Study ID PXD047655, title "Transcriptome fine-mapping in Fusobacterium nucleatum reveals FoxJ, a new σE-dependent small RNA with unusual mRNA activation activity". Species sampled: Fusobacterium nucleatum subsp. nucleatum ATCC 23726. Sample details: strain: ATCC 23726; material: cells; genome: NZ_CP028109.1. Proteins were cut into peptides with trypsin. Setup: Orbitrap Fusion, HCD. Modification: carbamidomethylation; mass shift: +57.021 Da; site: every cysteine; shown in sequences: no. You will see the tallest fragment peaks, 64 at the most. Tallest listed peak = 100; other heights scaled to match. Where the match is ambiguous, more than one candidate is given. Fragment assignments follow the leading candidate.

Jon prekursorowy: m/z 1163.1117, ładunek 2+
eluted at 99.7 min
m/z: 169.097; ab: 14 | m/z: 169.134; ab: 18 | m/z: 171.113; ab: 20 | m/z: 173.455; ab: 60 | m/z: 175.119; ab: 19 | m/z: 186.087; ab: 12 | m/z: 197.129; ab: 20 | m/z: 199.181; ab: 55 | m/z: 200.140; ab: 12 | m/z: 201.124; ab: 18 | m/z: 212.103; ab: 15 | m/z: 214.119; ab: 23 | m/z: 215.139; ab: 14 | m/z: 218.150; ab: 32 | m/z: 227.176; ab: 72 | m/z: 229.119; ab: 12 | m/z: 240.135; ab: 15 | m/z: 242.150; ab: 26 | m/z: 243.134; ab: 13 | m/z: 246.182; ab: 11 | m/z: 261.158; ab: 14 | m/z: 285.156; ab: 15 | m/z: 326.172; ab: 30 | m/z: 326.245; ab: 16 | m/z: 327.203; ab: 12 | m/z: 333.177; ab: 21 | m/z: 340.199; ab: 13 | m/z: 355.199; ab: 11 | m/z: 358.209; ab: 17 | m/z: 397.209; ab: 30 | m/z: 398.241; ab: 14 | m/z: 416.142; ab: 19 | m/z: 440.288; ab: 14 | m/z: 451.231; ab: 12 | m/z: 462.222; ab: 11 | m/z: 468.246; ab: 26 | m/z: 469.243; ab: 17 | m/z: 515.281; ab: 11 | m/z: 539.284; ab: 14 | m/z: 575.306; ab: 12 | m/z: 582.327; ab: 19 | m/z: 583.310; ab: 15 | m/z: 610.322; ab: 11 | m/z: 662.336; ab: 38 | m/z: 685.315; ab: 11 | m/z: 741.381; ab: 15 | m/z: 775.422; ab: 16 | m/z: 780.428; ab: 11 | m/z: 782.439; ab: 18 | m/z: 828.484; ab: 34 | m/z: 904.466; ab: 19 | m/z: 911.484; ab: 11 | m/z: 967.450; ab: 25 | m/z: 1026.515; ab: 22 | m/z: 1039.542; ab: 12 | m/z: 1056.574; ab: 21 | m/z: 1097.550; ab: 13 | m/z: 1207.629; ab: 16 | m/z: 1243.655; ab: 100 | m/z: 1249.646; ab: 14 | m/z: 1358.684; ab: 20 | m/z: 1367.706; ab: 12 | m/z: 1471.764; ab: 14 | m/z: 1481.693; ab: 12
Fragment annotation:
m/z 218.150: y2
m/z 333.177: y3
m/z 462.222: y4
m/z 575.306: y5
m/z 662.336: y6
m/z 775.422: y7
m/z 904.466: y8
m/z 1243.655: y11
m/z 1358.684: y12
m/z 1471.764: y13
m/z 227.176: b2
m/z 326.245: b3
m/z 440.288: b4
m/z 741.381: b7
m/z 200.140: y2-H2O
m/z 201.124: y2-NH3
m/z 199.181: a2
m/z 285.156: int. VNA
m/z 326.172: int. LDP
m/z 327.203: int. IVN
m/z 340.199: int. PNK
m/z 398.241: int. IVNA
m/z 416.142: int. NADD
m/z 469.243: int. PNKE
m/z 582.327: int. PNKEI
ID: IIVNADDLLDPNKEISLEDAK (confidence 99%)
PTMs: none | Monoisotopic mass: 2324.2111 Da | Error: -1.0 ppm | Explained intensity: 48% | Bond coverage: 14 of 20 | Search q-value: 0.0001 | Protein's organism: Fusobacterium nucleatum | Observed mass: 2324.209 Da